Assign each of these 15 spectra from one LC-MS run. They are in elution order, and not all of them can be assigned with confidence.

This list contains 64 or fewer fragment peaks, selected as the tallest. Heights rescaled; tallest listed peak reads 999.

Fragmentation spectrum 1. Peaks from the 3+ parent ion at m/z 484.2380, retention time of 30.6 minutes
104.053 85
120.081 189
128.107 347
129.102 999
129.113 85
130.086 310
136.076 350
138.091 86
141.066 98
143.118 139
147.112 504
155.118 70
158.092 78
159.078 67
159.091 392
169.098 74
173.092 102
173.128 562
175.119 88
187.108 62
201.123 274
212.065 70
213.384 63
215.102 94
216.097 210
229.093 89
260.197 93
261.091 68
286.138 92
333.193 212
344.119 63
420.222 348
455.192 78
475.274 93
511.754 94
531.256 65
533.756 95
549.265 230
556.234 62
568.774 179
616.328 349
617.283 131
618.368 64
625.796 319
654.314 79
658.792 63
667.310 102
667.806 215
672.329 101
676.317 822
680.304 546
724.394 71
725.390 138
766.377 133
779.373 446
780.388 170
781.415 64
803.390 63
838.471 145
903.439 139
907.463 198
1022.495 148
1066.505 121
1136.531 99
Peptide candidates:
* VTNNDKVMESWK | 0.99
Modified residues: none
Calculated mass: 1449.6922 Da
Error: -0.0 ppm
Backbone bonds with an ion: 11 of 11
Precursor neutral mass: 1449.692 Da
Stretches of unproven order: none
Fragment assignments:
| m/z | ion |
|---|---|
| 147.112 | y1 |
| 333.193 | y2 |
| 420.222 | y3 |
| 549.265 | y4 |
| 680.304 | y5 |
| 779.373 | y6 |
| 907.463 | y7 |
| 1022.495 | y8 |
| 511.754 | y8 2+ |
| 1136.531 | y9 |
| 568.774 | y9 2+ |
| 625.796 | y10 2+ |
| 676.317 | y11 2+ |
| 201.123 | b2 |
| 672.329 | b6 |
| 129.102 | y1-H2O |
| 130.086 | y1-NH3 |
| 531.256 | y4-H2O |
| 617.283 | y10-NH3 2+ |
| 667.310 | y11-H2O 2+ |
| 667.806 | y11-NH3 2+ |
| 654.314 | b6-H2O |
| 173.128 | a2 |
| 216.097 | TN internal |
| 229.093 | NN internal |
| 261.091 | ME internal |
| 344.119 | NND internal |
| 104.053 | immonium M |
| 159.091 | immonium W |

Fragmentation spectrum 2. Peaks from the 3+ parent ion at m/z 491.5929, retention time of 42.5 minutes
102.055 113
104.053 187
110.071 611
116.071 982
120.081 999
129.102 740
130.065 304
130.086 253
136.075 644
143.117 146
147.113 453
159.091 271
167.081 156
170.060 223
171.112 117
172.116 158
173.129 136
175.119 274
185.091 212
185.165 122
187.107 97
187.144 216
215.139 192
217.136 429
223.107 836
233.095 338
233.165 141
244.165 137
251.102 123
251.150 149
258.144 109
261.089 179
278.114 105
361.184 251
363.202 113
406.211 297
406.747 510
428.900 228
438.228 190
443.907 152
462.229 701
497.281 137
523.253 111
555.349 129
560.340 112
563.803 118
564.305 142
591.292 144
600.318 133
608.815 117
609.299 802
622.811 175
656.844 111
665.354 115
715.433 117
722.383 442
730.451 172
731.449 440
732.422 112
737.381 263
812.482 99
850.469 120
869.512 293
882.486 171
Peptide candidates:
* RKPDFGKDNWLP | 0.60
* RKPDFGKDNWIP | 0.30
I/L variants: identical fragment masses.
Precursor neutral mass: 1471.757 Da
Fragment assignments for the first candidate:
| m/z | ion |
|---|---|
| 116.071 | y1 |
| 497.281 | b4 |
| 622.811 | b10 2+ |
| 406.211 | y7-H2O 2+ |
| 120.081 | immonium F |
| 159.091 | immonium W |

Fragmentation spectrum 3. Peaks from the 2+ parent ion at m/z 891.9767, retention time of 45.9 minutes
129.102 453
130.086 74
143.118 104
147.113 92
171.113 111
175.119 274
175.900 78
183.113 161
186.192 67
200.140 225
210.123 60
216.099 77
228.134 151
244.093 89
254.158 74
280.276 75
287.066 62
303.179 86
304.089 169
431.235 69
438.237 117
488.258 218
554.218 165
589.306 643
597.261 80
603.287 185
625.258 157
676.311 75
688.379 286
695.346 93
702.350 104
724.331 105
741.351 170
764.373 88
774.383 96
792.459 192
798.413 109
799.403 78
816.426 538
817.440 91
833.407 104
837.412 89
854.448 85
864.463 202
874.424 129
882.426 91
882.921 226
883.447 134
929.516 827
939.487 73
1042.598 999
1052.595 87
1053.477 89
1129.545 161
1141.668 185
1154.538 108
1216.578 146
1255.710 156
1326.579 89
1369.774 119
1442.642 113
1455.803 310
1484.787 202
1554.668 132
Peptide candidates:
* AVQDNNVILQVGTQQR | 0.99
Modified residues: none
Calculated mass: 1781.9384 Da
Error: +0.2 ppm
Backbone bonds with an ion: 13 of 15
Precursor neutral mass: 1781.939 Da
Stretches of unproven order: A1-V2, G12-T13
Fragment assignments:
| m/z | ion |
|---|---|
| 175.119 | y1 |
| 303.179 | y2 |
| 431.235 | y3 |
| 589.306 | y5 |
| 688.379 | y6 |
| 816.426 | y7 |
| 929.516 | y8 |
| 1042.598 | y9 |
| 1141.668 | y10 |
| 1255.710 | y11 |
| 1369.774 | y12 |
| 1484.787 | y13 |
| 171.113 | b2 |
| 741.351 | b7 |
| 854.448 | b8 |
| 798.413 | y7-H2O |
| 799.403 | y7-NH3 |
| 625.258 | b6-NH3 |
| 724.331 | b7-NH3 |
| 837.412 | b8-NH3 |
| 143.118 | a2 |
| 883.447 | precursor-NH3 2+ |
| 200.140 | VQ-CO internal |
| 216.099 | QD-CO internal |
| 228.134 | VQ internal |
| 244.093 | QD internal |

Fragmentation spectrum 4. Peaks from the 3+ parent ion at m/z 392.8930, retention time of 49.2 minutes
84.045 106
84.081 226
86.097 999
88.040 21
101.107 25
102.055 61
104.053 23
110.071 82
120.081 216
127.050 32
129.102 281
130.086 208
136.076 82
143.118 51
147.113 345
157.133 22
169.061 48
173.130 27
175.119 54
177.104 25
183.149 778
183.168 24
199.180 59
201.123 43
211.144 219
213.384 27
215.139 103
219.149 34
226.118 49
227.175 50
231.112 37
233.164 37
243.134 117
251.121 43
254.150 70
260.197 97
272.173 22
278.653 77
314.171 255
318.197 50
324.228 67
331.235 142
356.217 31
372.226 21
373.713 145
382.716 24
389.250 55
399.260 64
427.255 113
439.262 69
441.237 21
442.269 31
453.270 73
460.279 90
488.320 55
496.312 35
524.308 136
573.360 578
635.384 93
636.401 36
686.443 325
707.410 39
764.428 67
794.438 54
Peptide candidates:
* EGILEFVNKK | 0.99
Modified residues: none
Calculated mass: 1175.6550 Da
Error: +1.8 ppm
Backbone bonds with an ion: 7 of 9
Precursor neutral mass: 1175.657 Da
Stretches of unproven order: G2-I3, N8-K9
Fragment assignments:
| m/z | ion |
|---|---|
| 147.113 | y1 |
| 389.250 | y3 |
| 488.320 | y4 |
| 635.384 | y5 |
| 318.197 | y5 2+ |
| 764.428 | y6 |
| 382.716 | y6 2+ |
| 439.262 | y7 2+ |
| 524.308 | y9 2+ |
| 129.102 | y1-H2O |
| 130.086 | y1-NH3 |
| 372.226 | y3-NH3 |
| 373.713 | y6-H2O 2+ |
| 169.061 | b2-H2O |
| 102.055 | a1 |
| 356.217 | ILE internal |
| 84.045 | immonium E-H2O |
| 84.081 | immonium K-NH3 |
| 86.097 | immonium L/I |
| 101.107 | immonium K |
| 120.081 | immonium F |

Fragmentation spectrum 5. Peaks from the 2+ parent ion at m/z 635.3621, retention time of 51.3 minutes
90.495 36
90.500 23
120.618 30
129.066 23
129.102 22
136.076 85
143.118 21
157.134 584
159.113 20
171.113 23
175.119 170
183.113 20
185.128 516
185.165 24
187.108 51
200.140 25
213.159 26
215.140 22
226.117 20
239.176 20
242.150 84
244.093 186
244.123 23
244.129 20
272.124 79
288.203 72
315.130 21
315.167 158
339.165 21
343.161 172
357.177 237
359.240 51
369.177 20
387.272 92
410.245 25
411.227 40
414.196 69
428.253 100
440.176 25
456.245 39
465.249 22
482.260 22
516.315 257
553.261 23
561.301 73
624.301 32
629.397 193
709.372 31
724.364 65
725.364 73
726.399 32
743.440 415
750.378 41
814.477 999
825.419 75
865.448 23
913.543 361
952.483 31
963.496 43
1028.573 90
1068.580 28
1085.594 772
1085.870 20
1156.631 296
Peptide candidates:
* IAGDVANIEVLR | 0.99
Modified residues: none
Calculated mass: 1268.7089 Da
Error: +0.6 ppm
Backbone bonds with an ion: 11 of 11
Precursor neutral mass: 1268.710 Da
Stretches of unproven order: none
Fragment assignments:
| m/z | ion |
|---|---|
| 175.119 | y1 |
| 288.203 | y2 |
| 387.272 | y3 |
| 516.315 | y4 |
| 629.397 | y5 |
| 743.440 | y6 |
| 814.477 | y7 |
| 913.543 | y8 |
| 1028.573 | y9 |
| 1085.594 | y10 |
| 1156.631 | y11 |
| 185.128 | b2 |
| 242.150 | b3 |
| 357.177 | b4 |
| 456.245 | b5 |
| 339.165 | b4-H2O |
| 624.301 | b7-NH3 |
| 865.448 | b9-H2O |
| 157.134 | a2 |
| 428.253 | a5 |
| 129.066 | AG internal |
| 143.118 | VA-CO internal |
| 171.113 | VA internal |
| 185.165 | VL-CO internal |
| 213.159 | VL internal |
| 244.093 | AGD internal |
| 272.124 | GDV internal |
| 343.161 | AGDV internal |

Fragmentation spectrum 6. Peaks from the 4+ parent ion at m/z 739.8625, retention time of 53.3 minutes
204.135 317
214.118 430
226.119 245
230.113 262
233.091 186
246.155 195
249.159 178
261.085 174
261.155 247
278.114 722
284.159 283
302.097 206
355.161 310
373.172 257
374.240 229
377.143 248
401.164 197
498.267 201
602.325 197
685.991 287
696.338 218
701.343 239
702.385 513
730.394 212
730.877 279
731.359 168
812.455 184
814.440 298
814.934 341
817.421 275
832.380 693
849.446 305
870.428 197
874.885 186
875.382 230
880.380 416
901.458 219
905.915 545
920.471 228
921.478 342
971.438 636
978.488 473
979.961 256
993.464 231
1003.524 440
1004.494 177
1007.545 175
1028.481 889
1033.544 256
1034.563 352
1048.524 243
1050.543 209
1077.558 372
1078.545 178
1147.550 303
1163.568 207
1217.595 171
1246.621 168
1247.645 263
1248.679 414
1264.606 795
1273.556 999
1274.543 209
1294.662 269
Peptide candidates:
* VTTLDEKNPPLNEDGSVNYKEDFFGK | 0.90
Modified residues: none
Calculated mass: 2955.4138 Da
Error: +2.4 ppm
Backbone bonds with an ion: 8 of 25
Precursor neutral mass: 2955.421 Da
Stretches of unproven order: V1-N8, P10-L11, N12-S16, N18-Y19, K20-D22, G25-K26
Fragment assignments:
| m/z | ion |
|---|---|
| 204.135 | y2 |
| 498.267 | y4 |
| 870.428 | y7 |
| 1147.550 | y9 |
| 1246.621 | y10 |
| 874.885 | y15 2+ |
| 979.961 | y17 2+ |
| 1028.481 | y18 2+ |
| 685.991 | y18 3+ |
| 901.458 | b8 |
| 971.438 | y17-NH3 2+ |
| 284.159 | b3-H2O |
| 1077.558 | b10-H2O |
| 1078.545 | b10-NH3 |
| 1163.568 | b21-H2O 2+ |
| 302.097 | EDG internal |
| 355.161 | DEK-H2O internal |
| 373.172 | DEK internal |
| 875.382 | y15 2+ M+1 |

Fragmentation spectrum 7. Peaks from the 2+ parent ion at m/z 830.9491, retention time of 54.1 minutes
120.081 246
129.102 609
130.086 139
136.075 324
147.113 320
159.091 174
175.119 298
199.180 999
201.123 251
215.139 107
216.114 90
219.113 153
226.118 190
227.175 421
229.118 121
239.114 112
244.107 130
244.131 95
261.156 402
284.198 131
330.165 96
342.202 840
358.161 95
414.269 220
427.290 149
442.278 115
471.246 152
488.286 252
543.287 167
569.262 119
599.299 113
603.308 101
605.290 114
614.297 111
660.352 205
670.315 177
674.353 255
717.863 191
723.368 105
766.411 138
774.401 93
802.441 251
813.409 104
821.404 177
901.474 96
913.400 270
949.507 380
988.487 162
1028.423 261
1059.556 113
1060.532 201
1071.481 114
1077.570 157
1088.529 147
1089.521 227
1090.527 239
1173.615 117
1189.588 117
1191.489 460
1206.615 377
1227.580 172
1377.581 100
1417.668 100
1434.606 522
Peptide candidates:
* ILDIEQFKADNLNK | 0.99
Modified residues: none
Calculated mass: 1659.8832 Da
Error: +0.3 ppm
Backbone bonds with an ion: 12 of 13
Precursor neutral mass: 1659.884 Da
Stretches of unproven order: N11-L12
Fragment assignments:
| m/z | ion |
|---|---|
| 147.113 | y1 |
| 261.156 | y2 |
| 488.286 | y4 |
| 603.308 | y5 |
| 674.353 | y6 |
| 802.441 | y7 |
| 949.507 | y8 |
| 1077.570 | y9 |
| 1206.615 | y10 |
| 660.352 | y11 2+ |
| 717.863 | y12 2+ |
| 774.401 | y13 2+ |
| 227.175 | b2 |
| 342.202 | b3 |
| 1173.615 | b10 |
| 129.102 | y1-H2O |
| 130.086 | y1-NH3 |
| 244.131 | y2-NH3 |
| 1059.556 | y9-H2O |
| 1060.532 | y9-NH3 |
| 1189.588 | y10-NH3 |
| 199.180 | a2 |
| 201.123 | LD-CO internal |
| 229.118 | LD internal |
| 358.161 | DIE internal |
| 471.246 | LDIE internal |
| 120.081 | immonium F |
Probable second peptide in the scan: IIGWYDNETGYSSR, charge 2, m/z 830.89; its peaks: y1 175.119, b3 284.198, y6 670.315, y8 913.400, y9 1028.423, y10 1191.489

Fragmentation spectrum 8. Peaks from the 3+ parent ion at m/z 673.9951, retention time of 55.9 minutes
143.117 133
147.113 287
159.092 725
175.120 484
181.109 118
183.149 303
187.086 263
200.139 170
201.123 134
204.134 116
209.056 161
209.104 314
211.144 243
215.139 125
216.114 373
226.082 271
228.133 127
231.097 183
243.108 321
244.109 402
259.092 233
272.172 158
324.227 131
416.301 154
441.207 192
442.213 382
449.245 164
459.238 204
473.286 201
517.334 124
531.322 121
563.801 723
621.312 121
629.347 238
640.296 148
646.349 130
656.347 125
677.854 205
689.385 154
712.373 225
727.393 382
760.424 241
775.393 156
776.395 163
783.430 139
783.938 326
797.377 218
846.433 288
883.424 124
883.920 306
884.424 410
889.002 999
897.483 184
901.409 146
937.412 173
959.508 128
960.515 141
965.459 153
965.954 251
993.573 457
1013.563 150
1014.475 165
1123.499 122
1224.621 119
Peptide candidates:
* HAQWADEVWHAGDIGSLK | 0.90
Modified residues: none
Calculated mass: 2018.9599 Da
Error: +1.8 ppm
Backbone bonds with an ion: 8 of 17
Precursor neutral mass: 2018.963 Da
Stretches of unproven order: H1-A2, Q3-D6, E7-V8, G12-D13, I14-L17
Fragment assignments:
| m/z | ion |
|---|---|
| 147.113 | y1 |
| 517.334 | y5 |
| 689.385 | y7 |
| 760.424 | y8 |
| 897.483 | y9 |
| 449.245 | y9 2+ |
| 656.347 | y12 2+ |
| 209.104 | b2 |
| 937.412 | b8 |
| 1123.499 | b9 |
| 181.109 | a2 |
| 159.092 | immonium W |

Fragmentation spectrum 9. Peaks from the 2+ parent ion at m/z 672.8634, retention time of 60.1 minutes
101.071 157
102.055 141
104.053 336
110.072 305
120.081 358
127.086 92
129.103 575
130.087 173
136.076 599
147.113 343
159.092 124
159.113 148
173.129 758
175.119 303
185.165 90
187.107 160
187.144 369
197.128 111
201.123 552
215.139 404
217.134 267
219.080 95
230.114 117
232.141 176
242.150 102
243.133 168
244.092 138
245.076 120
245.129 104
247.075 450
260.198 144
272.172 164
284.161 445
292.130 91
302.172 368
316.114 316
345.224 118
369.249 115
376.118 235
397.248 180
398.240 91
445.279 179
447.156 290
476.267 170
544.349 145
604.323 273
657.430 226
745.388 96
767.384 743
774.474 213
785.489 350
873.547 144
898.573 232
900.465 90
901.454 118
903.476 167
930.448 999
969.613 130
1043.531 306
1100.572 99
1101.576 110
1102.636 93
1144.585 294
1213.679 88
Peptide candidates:
* MDEAIQIVNAIK | 0.99
Modified residues: none
Calculated mass: 1343.7119 Da
Error: +0.3 ppm
Backbone bonds with an ion: 10 of 11
Precursor neutral mass: 1343.712 Da
Stretches of unproven order: N9-A10
Fragment assignments:
| m/z | ion |
|---|---|
| 147.113 | y1 |
| 260.198 | y2 |
| 445.279 | y4 |
| 544.349 | y5 |
| 657.430 | y6 |
| 785.489 | y7 |
| 898.573 | y8 |
| 969.613 | y9 |
| 1213.679 | y11 |
| 247.075 | b2 |
| 376.118 | b3 |
| 447.156 | b4 |
| 129.103 | y1-H2O |
| 130.087 | y1-NH3 |
| 219.080 | a2 |
| 316.114 | DEA internal |
| 398.240 | IVNA internal |
| 101.071 | immonium Q |
| 102.055 | immonium E |
| 104.053 | immonium M |

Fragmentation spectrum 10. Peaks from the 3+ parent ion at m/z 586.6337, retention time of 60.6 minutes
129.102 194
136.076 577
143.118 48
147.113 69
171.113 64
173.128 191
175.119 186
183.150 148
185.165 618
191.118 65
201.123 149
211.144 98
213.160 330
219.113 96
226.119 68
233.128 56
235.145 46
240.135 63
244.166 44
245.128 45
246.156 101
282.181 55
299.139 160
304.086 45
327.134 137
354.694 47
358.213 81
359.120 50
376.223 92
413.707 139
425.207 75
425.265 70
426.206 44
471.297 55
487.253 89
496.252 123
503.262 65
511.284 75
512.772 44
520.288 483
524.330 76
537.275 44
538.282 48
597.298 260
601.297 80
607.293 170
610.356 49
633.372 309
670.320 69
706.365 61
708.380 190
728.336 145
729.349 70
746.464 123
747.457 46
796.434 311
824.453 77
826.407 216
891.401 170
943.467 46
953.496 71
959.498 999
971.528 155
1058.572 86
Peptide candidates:
* GSLPLAGTAVYMTAYSR | 0.90
Modified residues: none
Calculated mass: 1756.8818 Da
Error: -1.4 ppm
Backbone bonds with an ion: 6 of 16
Precursor neutral mass: 1756.879 Da
Stretches of unproven order: G1-V10, Y15-S16
Fragment assignments:
| m/z | ion |
|---|---|
| 175.119 | y1 |
| 425.207 | y3 |
| 496.252 | y4 |
| 597.298 | y5 |
| 728.336 | y6 |
| 891.401 | y7 |
| 245.128 | y2-NH3 |
| 601.297 | y11-H2O 2+ |
| 240.135 | b3-H2O |
| 136.076 | immonium Y |
Probable second peptide in the scan: KFPFLILAPQNPNEK, charge 3, m/z 586.00; its peaks: y1 147.113, y4 487.253, b4 520.288, b5 633.372, y6 729.349, y7 826.407

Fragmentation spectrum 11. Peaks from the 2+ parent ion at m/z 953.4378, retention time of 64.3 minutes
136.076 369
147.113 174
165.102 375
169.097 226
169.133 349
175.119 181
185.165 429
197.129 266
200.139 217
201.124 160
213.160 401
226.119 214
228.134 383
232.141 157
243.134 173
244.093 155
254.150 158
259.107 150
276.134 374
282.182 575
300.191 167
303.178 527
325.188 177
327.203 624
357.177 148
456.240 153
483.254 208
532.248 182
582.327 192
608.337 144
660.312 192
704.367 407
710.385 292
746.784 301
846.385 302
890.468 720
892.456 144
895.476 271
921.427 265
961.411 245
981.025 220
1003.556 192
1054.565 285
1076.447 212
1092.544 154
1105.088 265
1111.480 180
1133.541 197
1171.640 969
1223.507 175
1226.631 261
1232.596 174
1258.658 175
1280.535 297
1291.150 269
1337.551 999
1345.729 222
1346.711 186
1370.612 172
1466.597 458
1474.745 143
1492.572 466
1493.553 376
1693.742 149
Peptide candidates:
* VINLEGGFDDWQNDQR | 0.99
Modified residues: none
Calculated mass: 1904.8653 Da
Error: -2.2 ppm
Backbone bonds with an ion: 13 of 15
Precursor neutral mass: 1904.861 Da
Stretches of unproven order: V1-I2, N13-D14
Fragment assignments:
| m/z | ion |
|---|---|
| 175.119 | y1 |
| 303.178 | y2 |
| 532.248 | y4 |
| 660.312 | y5 |
| 846.385 | y6 |
| 961.411 | y7 |
| 1076.447 | y8 |
| 1223.507 | y9 |
| 1280.535 | y10 |
| 1337.551 | y11 |
| 1466.597 | y12 |
| 213.160 | b2 |
| 327.203 | b3 |
| 608.337 | b6-H2O |
| 185.165 | a2 |
| 244.093 | EGG internal |
| 357.177 | NLE internal |

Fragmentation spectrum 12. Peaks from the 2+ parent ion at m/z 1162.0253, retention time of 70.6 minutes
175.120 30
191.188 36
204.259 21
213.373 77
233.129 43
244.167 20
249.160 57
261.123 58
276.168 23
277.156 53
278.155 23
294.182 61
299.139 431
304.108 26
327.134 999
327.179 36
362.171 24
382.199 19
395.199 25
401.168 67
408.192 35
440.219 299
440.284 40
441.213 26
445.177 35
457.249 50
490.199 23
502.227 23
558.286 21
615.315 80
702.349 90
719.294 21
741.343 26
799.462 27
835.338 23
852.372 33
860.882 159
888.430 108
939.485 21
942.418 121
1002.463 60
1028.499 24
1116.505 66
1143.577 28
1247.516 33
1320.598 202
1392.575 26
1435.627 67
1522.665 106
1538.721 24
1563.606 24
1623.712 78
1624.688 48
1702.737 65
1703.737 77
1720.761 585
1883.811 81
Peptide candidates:
* YYIYPTSDGFNNWSGTYFK | 0.99
Modified residues: none
Calculated mass: 2322.0269 Da
Error: +3.9 ppm
Backbone bonds with an ion: 15 of 18
Precursor neutral mass: 2322.036 Da
Stretches of unproven order: G9-F10, F18-K19
Fragment assignments:
| m/z | ion |
|---|---|
| 294.182 | y2 |
| 457.249 | y3 |
| 558.286 | y4 |
| 615.315 | y5 |
| 702.349 | y6 |
| 1002.463 | y8 |
| 1116.505 | y9 |
| 1320.598 | y11 |
| 1522.665 | y13 |
| 1623.712 | y14 |
| 1720.761 | y15 |
| 860.882 | y15 2+ |
| 1883.811 | y16 |
| 942.418 | y16 2+ |
| 327.134 | b2 |
| 440.219 | b3 |
| 888.430 | b7 |
| 1435.627 | b12 |
| 277.156 | y2-NH3 |
| 1702.737 | y15-H2O |
| 1703.737 | y15-NH3 |
| 852.372 | y15-NH3 2+ |
| 299.139 | a2 |
| 233.129 | YP-CO internal |
| 261.123 | YP internal |
| 362.171 | YPT internal |
| 401.168 | PTSD internal |

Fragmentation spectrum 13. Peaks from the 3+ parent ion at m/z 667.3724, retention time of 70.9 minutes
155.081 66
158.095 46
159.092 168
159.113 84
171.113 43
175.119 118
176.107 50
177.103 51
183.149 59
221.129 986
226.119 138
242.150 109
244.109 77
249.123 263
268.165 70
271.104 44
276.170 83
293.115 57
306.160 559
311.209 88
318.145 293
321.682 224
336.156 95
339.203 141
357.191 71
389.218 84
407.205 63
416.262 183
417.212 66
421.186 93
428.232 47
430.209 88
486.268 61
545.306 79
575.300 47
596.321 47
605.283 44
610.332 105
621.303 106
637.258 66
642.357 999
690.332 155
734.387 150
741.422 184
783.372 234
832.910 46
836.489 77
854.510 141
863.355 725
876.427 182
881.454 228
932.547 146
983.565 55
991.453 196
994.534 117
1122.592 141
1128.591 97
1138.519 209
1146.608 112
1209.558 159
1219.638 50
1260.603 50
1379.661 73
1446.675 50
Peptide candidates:
* ATIGPTVTLYEIVPEAGIR | 0.90
Modified residues: none
Calculated mass: 1999.0990 Da
Error: -1.8 ppm
Backbone bonds with an ion: 8 of 18
Precursor neutral mass: 1999.095 Da
Stretches of unproven order: A1-T8, I12-V13, A16-I18
Fragment assignments:
| m/z | ion |
|---|---|
| 175.119 | y1 |
| 416.262 | y4 |
| 545.306 | y5 |
| 642.357 | y6 |
| 321.682 | y6 2+ |
| 983.565 | y9 |
| 741.422 | b8 |
| 854.510 | b9 |
| 1146.608 | b11 |
| 158.095 | y1-NH3 |
| 155.081 | b2-H2O |
| 268.165 | b3-H2O |
| 836.489 | b9-H2O |
| 1128.591 | b11-H2O |
| 242.150 | AGI internal |

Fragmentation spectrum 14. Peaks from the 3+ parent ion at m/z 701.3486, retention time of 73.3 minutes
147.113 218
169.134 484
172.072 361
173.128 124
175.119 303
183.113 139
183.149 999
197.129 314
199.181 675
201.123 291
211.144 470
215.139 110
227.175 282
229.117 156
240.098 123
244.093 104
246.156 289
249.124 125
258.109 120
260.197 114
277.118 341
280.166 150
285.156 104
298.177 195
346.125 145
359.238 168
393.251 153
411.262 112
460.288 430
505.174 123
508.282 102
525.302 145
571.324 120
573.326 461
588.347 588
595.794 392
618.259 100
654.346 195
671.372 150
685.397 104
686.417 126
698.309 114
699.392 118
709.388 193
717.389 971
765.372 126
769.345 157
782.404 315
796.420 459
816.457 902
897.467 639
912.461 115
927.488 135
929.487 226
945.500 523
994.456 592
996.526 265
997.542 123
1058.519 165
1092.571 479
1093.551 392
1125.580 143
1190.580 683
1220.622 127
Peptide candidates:
* GNITEDLSFEVTSTNSFLK | 0.90
Modified residues: none
Calculated mass: 2101.0215 Da
Error: +1.2 ppm
Backbone bonds with an ion: 8 of 18
Precursor neutral mass: 2101.024 Da
Stretches of unproven order: G1-N2, T4-F9, E10-V11, T14-F17
Fragment assignments:
| m/z | ion |
|---|---|
| 147.113 | y1 |
| 260.197 | y2 |
| 709.388 | y6 |
| 796.420 | y7 |
| 897.467 | y8 |
| 1125.580 | y10 |
| 172.072 | b2 |
| 285.156 | b3 |
Probable second peptide in the scan: LLPLSLNEQFEVEQTIAR, charge 3, m/z 700.71; its peaks: y1 175.119, b2 227.175, y2 246.156, y3 359.238, y4 460.288, y5 588.347, y6 717.389, y7 816.457, y8 945.500, y9 1092.571, y10 1220.622

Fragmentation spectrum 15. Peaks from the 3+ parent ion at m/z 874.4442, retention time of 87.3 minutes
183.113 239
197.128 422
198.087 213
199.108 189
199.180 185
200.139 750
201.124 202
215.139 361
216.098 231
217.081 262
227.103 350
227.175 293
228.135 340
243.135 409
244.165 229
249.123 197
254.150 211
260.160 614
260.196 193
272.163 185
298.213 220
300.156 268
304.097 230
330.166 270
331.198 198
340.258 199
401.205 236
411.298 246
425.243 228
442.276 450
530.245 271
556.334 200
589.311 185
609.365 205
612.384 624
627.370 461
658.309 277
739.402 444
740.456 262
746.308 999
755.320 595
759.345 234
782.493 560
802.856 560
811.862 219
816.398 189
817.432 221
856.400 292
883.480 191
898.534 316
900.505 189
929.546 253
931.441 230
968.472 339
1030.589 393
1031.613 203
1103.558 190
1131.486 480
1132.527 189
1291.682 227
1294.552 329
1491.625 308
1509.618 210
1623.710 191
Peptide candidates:
* TGLEEQTDEQYNTLLSEILLAIQ | 0.90
Modified residues: none
Calculated mass: 2620.3120 Da
Error: -0.5 ppm
Backbone bonds with an ion: 10 of 22
Precursor neutral mass: 2620.311 Da
Stretches of unproven order: T1-L3, D8-Q10, N12-T13, L14-L20, I22-Q23
Fragment assignments:
| m/z | ion |
|---|---|
| 260.160 | y2 |
| 331.198 | y3 |
| 272.163 | b3 |
| 401.205 | b4 |
| 530.245 | b5 |
| 658.309 | b6 |
| 759.345 | b7 |
| 1131.486 | b10 |
| 1294.552 | b11 |
| 1509.618 | b13 |
| 243.135 | y2-NH3 |
| 254.150 | b3-H2O |
| 1491.625 | b13-H2O |
| 244.165 | a3 |
| 298.213 | LLA internal |
| 300.156 | GLE internal |
| 330.166 | LSE internal |
| 340.258 | ILL internal |
| 411.298 | ILLA internal |

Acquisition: The sample derives from Maribacter sp. MAR_2009_72. Cells pelleted, bead-beating lysis, short SDS-PAGE run, in-gel trypsin digestion, C18 desalting; EASY-nLC 1200 with self-packed C18 column, 85 min gradient, Q Exactive HF data-dependent top 15 acquisition, label-free quantification. Sample conditions: strain: MAR_2009_72 (DSM 29384); material: cells; medium: HaHa_100V with 0.3 g/L casamino acids; treatment: galactose; dose: 2 g/L; time: harvest at OD600 0.25. Proteolysis was carried out with trypsin. Note that the data were acquired on Q Exactive HF with HCD fragmentation.